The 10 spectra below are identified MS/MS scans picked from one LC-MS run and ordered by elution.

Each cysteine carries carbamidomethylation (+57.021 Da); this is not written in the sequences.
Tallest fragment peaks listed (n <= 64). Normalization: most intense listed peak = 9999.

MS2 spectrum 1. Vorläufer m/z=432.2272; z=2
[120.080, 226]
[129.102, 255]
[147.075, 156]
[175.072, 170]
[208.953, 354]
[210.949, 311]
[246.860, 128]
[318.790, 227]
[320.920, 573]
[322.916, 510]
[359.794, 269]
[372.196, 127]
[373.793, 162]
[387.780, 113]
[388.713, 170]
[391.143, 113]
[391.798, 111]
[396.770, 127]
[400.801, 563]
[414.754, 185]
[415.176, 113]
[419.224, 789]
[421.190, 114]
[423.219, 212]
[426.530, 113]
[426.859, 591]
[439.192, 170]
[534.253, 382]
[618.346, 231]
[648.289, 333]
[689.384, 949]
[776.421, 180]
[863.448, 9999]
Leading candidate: SSADDLKK
Probability: 0.90
Modified residues: none
Formula: C35H62N10O15
Precursor error: +0.3 ppm
Fragment assignments:
[120.080, 226] ?
[129.102, 255] y1-H2O
[147.075, 156] a2
[175.072, 170] b2
[208.953, 354] ?
[210.949, 311] ?
[246.860, 128] ?
[318.790, 227] ?
[320.920, 573] ?
[322.916, 510] ?
[359.794, 269] ?
[372.196, 127] ?
[373.793, 162] ?
[387.780, 113] ?
[388.713, 170] y7 2+
[391.143, 113] ?
[391.798, 111] ?
[396.770, 127] ?
[400.801, 563] ?
[414.754, 185] ?
[415.176, 113] ?
[419.224, 789] ?
[421.190, 114] ?
[423.219, 212] precursor-H2O 2+
[426.530, 113] ?
[426.859, 591] ?
[439.192, 170] ?
[534.253, 382] ?
[618.346, 231] y5
[648.289, 333] ?
[689.384, 949] y6
[776.421, 180] y7
[863.448, 9999] precursor

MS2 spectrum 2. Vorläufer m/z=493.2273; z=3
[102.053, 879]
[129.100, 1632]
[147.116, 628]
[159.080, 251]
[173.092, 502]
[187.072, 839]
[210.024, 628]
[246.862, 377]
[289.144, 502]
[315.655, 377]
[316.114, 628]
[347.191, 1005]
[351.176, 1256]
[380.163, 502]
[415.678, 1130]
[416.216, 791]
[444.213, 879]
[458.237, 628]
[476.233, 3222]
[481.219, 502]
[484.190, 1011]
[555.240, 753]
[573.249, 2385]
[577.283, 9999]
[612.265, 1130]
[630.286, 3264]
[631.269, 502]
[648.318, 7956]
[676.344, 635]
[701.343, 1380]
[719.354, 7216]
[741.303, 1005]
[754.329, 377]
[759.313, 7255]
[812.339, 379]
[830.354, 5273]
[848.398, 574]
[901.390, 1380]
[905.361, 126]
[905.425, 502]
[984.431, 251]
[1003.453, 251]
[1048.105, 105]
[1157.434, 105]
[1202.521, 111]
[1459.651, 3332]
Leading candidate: KEGEEGEAATEEAK
Probability: 0.99
Modified residues: none
Formula: C59H96N16O28
Precursor error: +1.4 ppm
Fragment assignments:
[102.053, 879] ?
[129.100, 1632] y1-H2O
[147.116, 628] ?
[159.080, 251] ?
[173.092, 502] int. AT
[187.072, 839] int. EG
[210.024, 628] ?
[246.862, 377] ?
[289.144, 502] y5 2+
[315.655, 377] y6-H2O 2+
[316.114, 628] int. EGE
[347.191, 1005] y3
[351.176, 1256] y7-H2O 2+
[380.163, 502] b7 2+
[415.678, 1130] b8 2+
[416.216, 791] ?
[444.213, 879] ?
[458.237, 628] ?
[476.233, 3222] y4
[481.219, 502] ?
[484.190, 1011] ?
[555.240, 753] b5-H2O
[573.249, 2385] b5
[577.283, 9999] y5
[612.265, 1130] b6-H2O
[630.286, 3264] ?
[631.269, 502] ?
[648.318, 7956] y6
[676.344, 635] ?
[701.343, 1380] y7-H2O
[719.354, 7216] y7
[741.303, 1005] b7-H2O
[754.329, 377] ?
[759.313, 7255] b7
[812.339, 379] b8-H2O
[830.354, 5273] b8
[848.398, 574] y8
[901.390, 1380] b9
[905.361, 126] ?
[905.425, 502] y9
[984.431, 251] b10-H2O
[1003.453, 251] ?
[1048.105, 105] ?
[1157.434, 105] ?
[1202.521, 111] y12-H2O
[1459.651, 3332] ?

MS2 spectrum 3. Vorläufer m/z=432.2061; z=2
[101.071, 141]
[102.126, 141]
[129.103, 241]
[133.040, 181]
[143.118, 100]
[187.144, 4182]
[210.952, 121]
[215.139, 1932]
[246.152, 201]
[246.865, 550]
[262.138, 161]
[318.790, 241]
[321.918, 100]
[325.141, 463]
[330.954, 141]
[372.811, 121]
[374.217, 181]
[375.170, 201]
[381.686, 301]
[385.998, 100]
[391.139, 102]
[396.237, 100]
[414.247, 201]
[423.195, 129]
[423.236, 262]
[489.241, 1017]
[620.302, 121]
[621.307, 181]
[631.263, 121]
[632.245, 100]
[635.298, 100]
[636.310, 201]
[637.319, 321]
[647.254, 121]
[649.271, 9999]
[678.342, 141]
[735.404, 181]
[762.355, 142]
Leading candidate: TLCDQAR
Probability: 0.99
Modified residues: only the fixed ones
Formula: C33H58N12O13S
Precursor error: +1.1 ppm
Fragment assignments:
[101.071, 141] imm. Q
[102.126, 141] ?
[129.103, 241] ?
[133.040, 181] ?
[143.118, 100] ?
[187.144, 4182] a2
[210.952, 121] ?
[215.139, 1932] b2
[246.152, 201] ?
[246.865, 550] ?
[262.138, 161] ?
[318.790, 241] ?
[321.918, 100] ?
[325.141, 463] y5 2+
[330.954, 141] ?
[372.811, 121] ?
[374.217, 181] y3
[375.170, 201] b3
[381.686, 301] ?
[385.998, 100] ?
[391.139, 102] ?
[396.237, 100] ?
[414.247, 201] ?
[423.195, 129] ?
[423.236, 262] ?
[489.241, 1017] y4
[620.302, 121] ?
[621.307, 181] ?
[631.263, 121] y5-H2O
[632.245, 100] y5-NH3
[635.298, 100] ?
[636.310, 201] ?
[637.319, 321] ?
[647.254, 121] ?
[649.271, 9999] y5
[678.342, 141] ?
[735.404, 181] ?
[762.355, 142] y6

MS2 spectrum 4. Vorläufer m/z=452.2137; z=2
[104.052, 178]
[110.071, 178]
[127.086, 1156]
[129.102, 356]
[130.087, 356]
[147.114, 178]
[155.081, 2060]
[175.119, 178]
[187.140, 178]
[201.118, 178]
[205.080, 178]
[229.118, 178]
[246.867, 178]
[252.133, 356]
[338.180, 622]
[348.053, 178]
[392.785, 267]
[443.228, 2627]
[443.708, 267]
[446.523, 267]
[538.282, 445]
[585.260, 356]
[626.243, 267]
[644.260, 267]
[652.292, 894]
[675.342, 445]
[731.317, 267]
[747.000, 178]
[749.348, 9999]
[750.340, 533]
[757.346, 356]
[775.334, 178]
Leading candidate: GPPGEFGDK
Probability: 0.99
Modified residues: none
Formula: C40H58N10O14
Precursor error: -0.6 ppm
Fragment assignments:
[104.052, 178] ?
[110.071, 178] ?
[127.086, 1156] a2
[129.102, 356] y1-H2O
[130.087, 356] y1-NH3
[147.114, 178] y1
[155.081, 2060] b2
[175.119, 178] ?
[187.140, 178] ?
[201.118, 178] ?
[205.080, 178] ?
[229.118, 178] ?
[246.867, 178] ?
[252.133, 356] b3
[338.180, 622] ?
[348.053, 178] ?
[392.785, 267] ?
[443.228, 2627] ?
[443.708, 267] precursor-NH3 2+
[446.523, 267] ?
[538.282, 445] ?
[585.260, 356] b6
[626.243, 267] ?
[644.260, 267] ?
[652.292, 894] y6
[675.342, 445] ?
[731.317, 267] ?
[747.000, 178] ?
[749.348, 9999] y7
[750.340, 533] ?
[757.346, 356] ?
[775.334, 178] ?

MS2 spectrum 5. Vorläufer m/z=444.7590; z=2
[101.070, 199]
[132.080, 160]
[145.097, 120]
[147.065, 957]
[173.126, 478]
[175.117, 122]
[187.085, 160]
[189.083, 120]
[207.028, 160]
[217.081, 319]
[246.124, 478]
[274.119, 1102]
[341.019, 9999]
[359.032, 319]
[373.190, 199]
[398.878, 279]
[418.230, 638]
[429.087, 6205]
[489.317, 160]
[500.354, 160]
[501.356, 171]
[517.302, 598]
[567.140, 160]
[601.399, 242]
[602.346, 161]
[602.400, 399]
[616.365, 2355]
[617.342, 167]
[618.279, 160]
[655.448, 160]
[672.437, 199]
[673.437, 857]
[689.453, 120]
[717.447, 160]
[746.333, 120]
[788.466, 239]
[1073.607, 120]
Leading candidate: TDATVILR
Probability: 0.90
Modified residues: none
Formula: C38H69N11O13
Precursor error: -4.7 ppm
Fragment assignments:
[101.070, 199] ?
[132.080, 160] ?
[145.097, 120] ?
[147.065, 957] ?
[173.126, 478] ?
[175.117, 122] y1
[187.085, 160] ?
[189.083, 120] a2
[207.028, 160] ?
[217.081, 319] b2
[246.124, 478] ?
[274.119, 1102] ?
[341.019, 9999] ?
[359.032, 319] ?
[373.190, 199] ?
[398.878, 279] ?
[418.230, 638] ?
[429.087, 6205] ?
[489.317, 160] ?
[500.354, 160] y4
[501.356, 171] ?
[517.302, 598] ?
[567.140, 160] ?
[601.399, 242] y5
[602.346, 161] ?
[602.400, 399] ?
[616.365, 2355] ?
[617.342, 167] ?
[618.279, 160] ?
[655.448, 160] ?
[672.437, 199] y6
[673.437, 857] ?
[689.453, 120] ?
[717.447, 160] ?
[746.333, 120] ?
[788.466, 239] ?
[1073.607, 120] ?

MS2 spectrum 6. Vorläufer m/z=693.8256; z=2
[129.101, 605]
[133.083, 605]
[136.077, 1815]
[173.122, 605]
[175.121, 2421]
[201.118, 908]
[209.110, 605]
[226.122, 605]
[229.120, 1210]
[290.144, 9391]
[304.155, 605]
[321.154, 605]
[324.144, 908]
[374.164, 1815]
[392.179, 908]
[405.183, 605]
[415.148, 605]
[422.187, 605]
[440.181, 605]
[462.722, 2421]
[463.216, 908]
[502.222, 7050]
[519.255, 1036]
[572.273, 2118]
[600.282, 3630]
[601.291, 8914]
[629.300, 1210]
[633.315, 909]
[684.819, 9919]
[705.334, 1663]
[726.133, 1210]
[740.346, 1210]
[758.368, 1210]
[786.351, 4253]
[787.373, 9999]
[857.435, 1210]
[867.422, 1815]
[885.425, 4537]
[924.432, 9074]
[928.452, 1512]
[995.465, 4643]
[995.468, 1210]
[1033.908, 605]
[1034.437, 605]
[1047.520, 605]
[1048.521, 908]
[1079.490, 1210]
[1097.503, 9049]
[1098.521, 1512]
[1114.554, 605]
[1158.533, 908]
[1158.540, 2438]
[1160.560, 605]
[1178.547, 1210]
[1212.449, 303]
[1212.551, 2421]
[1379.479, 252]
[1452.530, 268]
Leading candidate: EVYAHWVPDDR
Probability: 0.99
Modified residues: none
Formula: C63H87N17O19
Precursor error: +0.2 ppm
Fragment assignments:
[129.101, 605] ?
[133.083, 605] ?
[136.077, 1815] imm. Y
[173.122, 605] ?
[175.121, 2421] y1
[201.118, 908] ?
[209.110, 605] ?
[226.122, 605] ?
[229.120, 1210] b2
[290.144, 9391] y2
[304.155, 605] ?
[321.154, 605] ?
[324.144, 908] int. HW
[374.164, 1815] b3-H2O
[392.179, 908] b3
[405.183, 605] ?
[415.148, 605] ?
[422.187, 605] ?
[440.181, 605] ?
[462.722, 2421] y7 2+
[463.216, 908] b4
[502.222, 7050] y4
[519.255, 1036] ?
[572.273, 2118] ?
[600.282, 3630] b5
[601.291, 8914] y5
[629.300, 1210] y10 2+
[633.315, 909] ?
[684.819, 9919] precursor-H2O 2+
[705.334, 1663] ?
[726.133, 1210] ?
[740.346, 1210] ?
[758.368, 1210] ?
[786.351, 4253] b6
[787.373, 9999] y6
[857.435, 1210] a7
[867.422, 1815] b7-H2O
[885.425, 4537] b7
[924.432, 9074] y7
[928.452, 1512] ?
[995.465, 4643] ?
[995.468, 1210] y8
[1033.908, 605] ?
[1034.437, 605] ?
[1047.520, 605] ?
[1048.521, 908] ?
[1079.490, 1210] b9-H2O
[1097.503, 9049] b9
[1098.521, 1512] ?
[1114.554, 605] ?
[1158.533, 908] y9
[1158.540, 2438] ?
[1160.560, 605] ?
[1178.547, 1210] ?
[1212.449, 303] ?
[1212.551, 2421] b10
[1379.479, 252] ?
[1452.530, 268] ?

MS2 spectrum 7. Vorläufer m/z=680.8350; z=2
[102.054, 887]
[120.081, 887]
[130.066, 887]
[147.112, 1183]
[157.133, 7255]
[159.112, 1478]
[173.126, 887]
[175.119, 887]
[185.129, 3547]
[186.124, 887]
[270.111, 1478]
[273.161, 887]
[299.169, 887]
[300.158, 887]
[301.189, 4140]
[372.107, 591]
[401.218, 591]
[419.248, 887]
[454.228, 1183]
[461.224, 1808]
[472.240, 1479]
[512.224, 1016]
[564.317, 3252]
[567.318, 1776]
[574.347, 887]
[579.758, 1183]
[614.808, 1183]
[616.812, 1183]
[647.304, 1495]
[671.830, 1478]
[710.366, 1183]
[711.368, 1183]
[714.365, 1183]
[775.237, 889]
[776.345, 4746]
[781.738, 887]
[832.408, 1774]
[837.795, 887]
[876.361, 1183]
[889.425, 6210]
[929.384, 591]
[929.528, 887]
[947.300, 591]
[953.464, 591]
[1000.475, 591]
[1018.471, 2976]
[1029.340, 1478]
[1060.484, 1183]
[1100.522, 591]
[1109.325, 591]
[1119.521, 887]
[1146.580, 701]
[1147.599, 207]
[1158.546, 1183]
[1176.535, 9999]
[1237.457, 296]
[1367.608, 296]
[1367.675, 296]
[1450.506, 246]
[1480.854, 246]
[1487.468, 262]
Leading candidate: AIGTEIEWCPGK
Probability: 0.99
Modified residues: only the fixed ones
Formula: C60H93N15O19S
Precursor error: +4.5 ppm
Fragment assignments:
[102.054, 887] ?
[120.081, 887] ?
[130.066, 887] ?
[147.112, 1183] y1
[157.133, 7255] a2
[159.112, 1478] ?
[173.126, 887] ?
[175.119, 887] ?
[185.129, 3547] b2
[186.124, 887] y2-H2O
[270.111, 1478] ?
[273.161, 887] ?
[299.169, 887] ?
[300.158, 887] ?
[301.189, 4140] y3
[372.107, 591] ?
[401.218, 591] ?
[419.248, 887] ?
[454.228, 1183] b5-H2O
[461.224, 1808] y4
[472.240, 1479] b5
[512.224, 1016] ?
[564.317, 3252] ?
[567.318, 1776] b6-H2O
[574.347, 887] ?
[579.758, 1183] y10-H2O 2+
[614.808, 1183] ?
[616.812, 1183] ?
[647.304, 1495] y5
[671.830, 1478] precursor-H2O 2+
[710.366, 1183] ?
[711.368, 1183] ?
[714.365, 1183] b7
[775.237, 889] ?
[776.345, 4746] y6
[781.738, 887] ?
[832.408, 1774] ?
[837.795, 887] ?
[876.361, 1183] ?
[889.425, 6210] y7
[929.384, 591] ?
[929.528, 887] ?
[947.300, 591] ?
[953.464, 591] ?
[1000.475, 591] y8-H2O
[1018.471, 2976] y8
[1029.340, 1478] ?
[1060.484, 1183] b9
[1100.522, 591] ?
[1109.325, 591] ?
[1119.521, 887] y9
[1146.580, 701] ?
[1147.599, 207] ?
[1158.546, 1183] y10-H2O
[1176.535, 9999] y10
[1237.457, 296] ?
[1367.608, 296] ?
[1367.675, 296] ?
[1450.506, 246] ?
[1480.854, 246] ?
[1487.468, 262] ?

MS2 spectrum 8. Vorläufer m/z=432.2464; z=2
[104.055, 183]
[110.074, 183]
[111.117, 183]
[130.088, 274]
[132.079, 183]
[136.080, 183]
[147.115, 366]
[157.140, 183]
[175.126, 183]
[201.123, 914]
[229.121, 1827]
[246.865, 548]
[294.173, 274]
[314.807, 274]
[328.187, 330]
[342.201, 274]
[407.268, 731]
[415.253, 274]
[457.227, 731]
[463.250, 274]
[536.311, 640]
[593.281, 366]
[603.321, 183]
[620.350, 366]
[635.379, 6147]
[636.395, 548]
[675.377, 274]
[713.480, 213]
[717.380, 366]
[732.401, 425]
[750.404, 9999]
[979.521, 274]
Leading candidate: IDVELFK
Probability: 0.99
Modified residues: none
Formula: C41H66N8O12
Precursor error: -2.1 ppm
Fragment assignments:
[104.055, 183] ?
[110.074, 183] ?
[111.117, 183] ?
[130.088, 274] y1-NH3
[132.079, 183] ?
[136.080, 183] ?
[147.115, 366] y1
[157.140, 183] ?
[175.126, 183] ?
[201.123, 914] a2
[229.121, 1827] b2
[246.865, 548] ?
[294.173, 274] ?
[314.807, 274] ?
[328.187, 330] b3
[342.201, 274] int. VEL
[407.268, 731] y3
[415.253, 274] ?
[457.227, 731] b4
[463.250, 274] ?
[536.311, 640] y4
[593.281, 366] ?
[603.321, 183] ?
[620.350, 366] ?
[635.379, 6147] y5
[636.395, 548] ?
[675.377, 274] ?
[713.480, 213] ?
[717.380, 366] b6
[732.401, 425] y6-H2O
[750.404, 9999] y6
[979.521, 274] ?

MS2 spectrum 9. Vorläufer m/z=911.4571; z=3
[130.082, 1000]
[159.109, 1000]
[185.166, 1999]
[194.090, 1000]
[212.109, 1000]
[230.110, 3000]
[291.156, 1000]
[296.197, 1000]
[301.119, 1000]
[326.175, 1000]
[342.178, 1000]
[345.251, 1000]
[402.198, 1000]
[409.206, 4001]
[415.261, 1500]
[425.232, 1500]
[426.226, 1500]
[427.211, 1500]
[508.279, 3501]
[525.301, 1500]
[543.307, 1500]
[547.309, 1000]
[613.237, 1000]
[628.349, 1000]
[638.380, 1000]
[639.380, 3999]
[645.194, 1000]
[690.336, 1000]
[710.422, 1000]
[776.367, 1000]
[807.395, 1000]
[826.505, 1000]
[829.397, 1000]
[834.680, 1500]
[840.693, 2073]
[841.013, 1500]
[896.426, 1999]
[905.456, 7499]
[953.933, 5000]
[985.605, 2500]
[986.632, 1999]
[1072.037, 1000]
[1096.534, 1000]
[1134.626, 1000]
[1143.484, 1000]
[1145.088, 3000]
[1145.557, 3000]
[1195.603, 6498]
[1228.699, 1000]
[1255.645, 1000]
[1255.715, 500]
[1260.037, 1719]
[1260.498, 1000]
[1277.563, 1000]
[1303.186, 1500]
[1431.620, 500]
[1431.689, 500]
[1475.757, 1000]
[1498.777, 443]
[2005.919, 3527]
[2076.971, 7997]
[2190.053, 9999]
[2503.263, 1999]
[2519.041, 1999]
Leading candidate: QTITVLAVDDDSMDSLSDRPVEVVK
Probability: 0.90
Modified residues: none
Formula: C115H194N30O44S
Precursor error: -3.3 ppm
Fragment assignments:
[130.082, 1000] ?
[159.109, 1000] ?
[185.166, 1999] ?
[194.090, 1000] ?
[212.109, 1000] ?
[230.110, 3000] b2
[291.156, 1000] ?
[296.197, 1000] ?
[301.119, 1000] ?
[326.175, 1000] b3-NH3
[342.178, 1000] ?
[345.251, 1000] y3
[402.198, 1000] ?
[409.206, 4001] ?
[415.261, 1500] ?
[425.232, 1500] ?
[426.226, 1500] b4-H2O
[427.211, 1500] b4-NH3
[508.279, 3501] ?
[525.301, 1500] b5-H2O
[543.307, 1500] b5
[547.309, 1000] ?
[613.237, 1000] ?
[628.349, 1000] ?
[638.380, 1000] b6-H2O
[639.380, 3999] b6-NH3
[645.194, 1000] ?
[690.336, 1000] ?
[710.422, 1000] b7-NH3
[776.367, 1000] ?
[807.395, 1000] ?
[826.505, 1000] b8
[829.397, 1000] ?
[834.680, 1500] ?
[840.693, 2073] ?
[841.013, 1500] ?
[896.426, 1999] y16 2+
[905.456, 7499] precursor-H2O 3+
[953.933, 5000] y17 2+
[985.605, 2500] ?
[986.632, 1999] ?
[1072.037, 1000] ?
[1096.534, 1000] ?
[1134.626, 1000] ?
[1143.484, 1000] ?
[1145.088, 3000] y21 2+
[1145.557, 3000] ?
[1195.603, 6498] y22 2+
[1228.699, 1000] y11
[1255.645, 1000] ?
[1255.715, 500] ?
[1260.037, 1719] ?
[1260.498, 1000] ?
[1277.563, 1000] ?
[1303.186, 1500] ?
[1431.620, 500] ?
[1431.689, 500] ?
[1475.757, 1000] ?
[1498.777, 443] ?
[2005.919, 3527] y18
[2076.971, 7997] y19
[2190.053, 9999] y20
[2503.263, 1999] y23
[2519.041, 1999] ?

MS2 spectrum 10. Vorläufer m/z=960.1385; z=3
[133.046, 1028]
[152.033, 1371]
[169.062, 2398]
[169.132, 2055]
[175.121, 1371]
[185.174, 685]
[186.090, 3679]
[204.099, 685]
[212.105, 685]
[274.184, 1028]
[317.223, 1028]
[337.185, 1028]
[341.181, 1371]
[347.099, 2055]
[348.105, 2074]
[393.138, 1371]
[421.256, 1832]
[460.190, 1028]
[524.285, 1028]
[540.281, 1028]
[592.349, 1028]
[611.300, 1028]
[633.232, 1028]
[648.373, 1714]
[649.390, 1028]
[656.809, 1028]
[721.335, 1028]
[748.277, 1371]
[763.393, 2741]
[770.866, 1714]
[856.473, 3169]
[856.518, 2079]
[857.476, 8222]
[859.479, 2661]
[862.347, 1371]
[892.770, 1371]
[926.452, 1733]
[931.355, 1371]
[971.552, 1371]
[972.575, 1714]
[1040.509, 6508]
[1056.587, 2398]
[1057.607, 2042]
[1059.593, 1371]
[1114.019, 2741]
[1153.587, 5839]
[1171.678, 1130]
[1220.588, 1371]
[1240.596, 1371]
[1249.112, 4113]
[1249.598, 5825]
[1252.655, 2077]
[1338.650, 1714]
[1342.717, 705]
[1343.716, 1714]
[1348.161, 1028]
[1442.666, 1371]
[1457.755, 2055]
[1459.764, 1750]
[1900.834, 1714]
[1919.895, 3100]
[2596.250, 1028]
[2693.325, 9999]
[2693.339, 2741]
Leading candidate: GQPVGTIAAYDHASEEVLNYDQVFVR
Probability: 0.90
Modified residues: none
Formula: C128H192N34O42
Precursor error: +0.1 ppm
Fragment assignments:
[133.046, 1028] ?
[152.033, 1371] ?
[169.062, 2398] b2-NH3
[169.132, 2055] ?
[175.121, 1371] y1
[185.174, 685] ?
[186.090, 3679] b2
[204.099, 685] ?
[212.105, 685] ?
[274.184, 1028] y2
[317.223, 1028] ?
[337.185, 1028] ?
[341.181, 1371] ?
[347.099, 2055] ?
[348.105, 2074] ?
[393.138, 1371] int. NYD
[421.256, 1832] y3
[460.190, 1028] ?
[524.285, 1028] ?
[540.281, 1028] b6
[592.349, 1028] ?
[611.300, 1028] ?
[633.232, 1028] ?
[648.373, 1714] y5
[649.390, 1028] ?
[656.809, 1028] ?
[721.335, 1028] ?
[748.277, 1371] ?
[763.393, 2741] ?
[770.866, 1714] ?
[856.473, 3169] ?
[856.518, 2079] ?
[857.476, 8222] ?
[859.479, 2661] ?
[862.347, 1371] ?
[892.770, 1371] ?
[926.452, 1733] ?
[931.355, 1371] ?
[971.552, 1371] ?
[972.575, 1714] ?
[1040.509, 6508] y8
[1056.587, 2398] ?
[1057.607, 2042] ?
[1059.593, 1371] ?
[1114.019, 2741] ?
[1153.587, 5839] y9
[1171.678, 1130] ?
[1220.588, 1371] y21 2+
[1240.596, 1371] y22-NH3 2+
[1249.112, 4113] y22 2+
[1249.598, 5825] ?
[1252.655, 2077] y10
[1338.650, 1714] y24-NH3 2+
[1342.717, 705] ?
[1343.716, 1714] ?
[1348.161, 1028] ?
[1442.666, 1371] ?
[1457.755, 2055] ?
[1459.764, 1750] ?
[1900.834, 1714] ?
[1919.895, 3100] ?
[2596.250, 1028] y23
[2693.325, 9999] y24
[2693.339, 2741] ?

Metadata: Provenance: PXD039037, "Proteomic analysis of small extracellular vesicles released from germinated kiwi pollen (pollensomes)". Sample: Actinidia chinensis. Extracellular vesicles (pollensomes) were isolated from the medium of kiwi pollen germinated in vitro and profiled by proteomics. The aim was to characterise the vesicle proteome and its markers such as ALIX homolog. The sample: material: extracellular vesicles from pollen; treatment: germinated pollen; medium: germination medium (10% sucrose, boric acid, calcium nitrate). Digestion enzyme: trypsin. What were the spectra measured on? TripleTOF 6600.